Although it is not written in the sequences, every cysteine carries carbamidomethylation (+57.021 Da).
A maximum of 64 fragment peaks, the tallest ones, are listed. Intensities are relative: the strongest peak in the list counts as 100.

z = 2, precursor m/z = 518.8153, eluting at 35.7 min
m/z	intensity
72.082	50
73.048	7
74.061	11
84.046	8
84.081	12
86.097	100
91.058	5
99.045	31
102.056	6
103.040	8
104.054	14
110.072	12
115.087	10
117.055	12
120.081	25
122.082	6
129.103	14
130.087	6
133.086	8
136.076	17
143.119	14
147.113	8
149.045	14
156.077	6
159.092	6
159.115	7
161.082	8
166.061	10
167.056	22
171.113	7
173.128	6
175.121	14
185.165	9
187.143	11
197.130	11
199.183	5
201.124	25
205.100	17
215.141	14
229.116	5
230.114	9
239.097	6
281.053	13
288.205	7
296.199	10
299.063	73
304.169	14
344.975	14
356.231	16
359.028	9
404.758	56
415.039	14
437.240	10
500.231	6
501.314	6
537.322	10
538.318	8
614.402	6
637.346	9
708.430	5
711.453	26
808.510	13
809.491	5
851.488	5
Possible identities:
1. DLPPLVVQR (prob. 0.99)
Modifications: none
Explained intensity: 35%
Cleavages seen: 5 of 8
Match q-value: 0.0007
Source protein: Biogenesis of lysosome-related organelles complex 1 subunit 3 (BLOC1S3, Q6QNY0)
Position in protein: 79-87
Taxon: Homo sapiens
Precursor neutral mass: 1035.616 Da
Residues whose order the peaks leave open: D1-L2, V6-Q8
Fragment assignments:
| m/z | ion |
|---|---|
| 72.082 | V immonium |
| 84.046 | Q-NH3 immonium |
| 86.097 | L/I immonium |
| 175.121 | y1 |
| 201.124 | a2 |
| 229.116 | b2 |
| 356.231 | y6²⁺ |
| 404.758 | y7²⁺ |
| 501.314 | y4 |
| 614.402 | y5 |
| 711.453 | y6 |
| 808.510 | y7 |

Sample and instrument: Biological source: Homo sapiens. Recorded for this sample: material: kidney biopsy, formalin-fixed paraffin-embedded; clinical group: focal segmental glomerulosclerosis (children). Peptides were produced with trypsin as the protease. Recorded with HCD fragmentation (instrument: Q Exactive HF).